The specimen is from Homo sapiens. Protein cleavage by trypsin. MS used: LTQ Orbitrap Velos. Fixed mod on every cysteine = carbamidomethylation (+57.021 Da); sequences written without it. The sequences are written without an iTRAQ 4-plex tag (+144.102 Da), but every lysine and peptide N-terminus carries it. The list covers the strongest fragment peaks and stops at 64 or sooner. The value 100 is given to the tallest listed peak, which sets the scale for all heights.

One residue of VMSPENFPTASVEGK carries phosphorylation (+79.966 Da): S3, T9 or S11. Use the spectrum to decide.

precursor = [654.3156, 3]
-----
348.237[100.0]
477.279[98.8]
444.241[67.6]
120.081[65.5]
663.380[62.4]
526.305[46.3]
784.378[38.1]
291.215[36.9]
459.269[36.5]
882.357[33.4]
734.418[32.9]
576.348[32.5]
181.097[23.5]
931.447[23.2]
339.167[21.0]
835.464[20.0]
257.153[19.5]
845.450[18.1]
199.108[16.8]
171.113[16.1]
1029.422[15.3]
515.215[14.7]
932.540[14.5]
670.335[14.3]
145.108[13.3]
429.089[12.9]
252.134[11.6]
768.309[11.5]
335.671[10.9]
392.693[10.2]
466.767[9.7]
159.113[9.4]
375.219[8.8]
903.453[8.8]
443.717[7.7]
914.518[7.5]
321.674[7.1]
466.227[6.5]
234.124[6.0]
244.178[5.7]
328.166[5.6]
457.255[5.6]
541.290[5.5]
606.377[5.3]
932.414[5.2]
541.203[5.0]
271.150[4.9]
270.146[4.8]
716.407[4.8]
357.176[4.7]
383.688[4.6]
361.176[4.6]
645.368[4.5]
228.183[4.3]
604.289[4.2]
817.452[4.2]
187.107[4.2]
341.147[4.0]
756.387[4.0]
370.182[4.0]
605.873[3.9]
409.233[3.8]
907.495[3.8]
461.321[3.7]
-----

The modification is placed on S3, which gives VMS[Phospho]PENFPTASVEGK. Placement on S3 fits y7 at 835.464, b6 at 882.357 and b7 at 1029.422; placement on T9 does not. S3, not S11, is consistent with y5 at 663.380, y6 at 734.418 and b6 at 882.357.

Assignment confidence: high
Annotation:
- 120.081: imm. F
- 145.108: intact tag
- 159.113: int(SV-CO)
- 171.113: int(PT-CO)
- 181.097: int(PT-H2O)
- 187.107: int(SV)
- 199.108: int(PT)
- 244.178: b1
- 252.134: int(PTA-H2O)
- 270.146: int(PTA)
- 291.215: y1
- 341.147: int(PEN)
- 348.237: y2
- 357.176: int(PTAS)
- 375.219: b2
- 409.233: y7-H2O²⁺
- 444.241: b3-H3PO4
- 459.269: y3-H2O
- 466.767: y8²⁺
- 477.279: y3
- 541.290: b4-H3PO4
- 576.348: y4
- 645.368: y5-H2O
- 663.380: y5
- 670.335: b5-H3PO4
- 716.407: y6-H2O
- 734.418: y6
- 768.309: b5
- 784.378: b6-H3PO4
- 817.452: y7-H2O
- 835.464: y7
- 882.357: b6
- 931.447: b7-H3PO4
- 1029.422: b7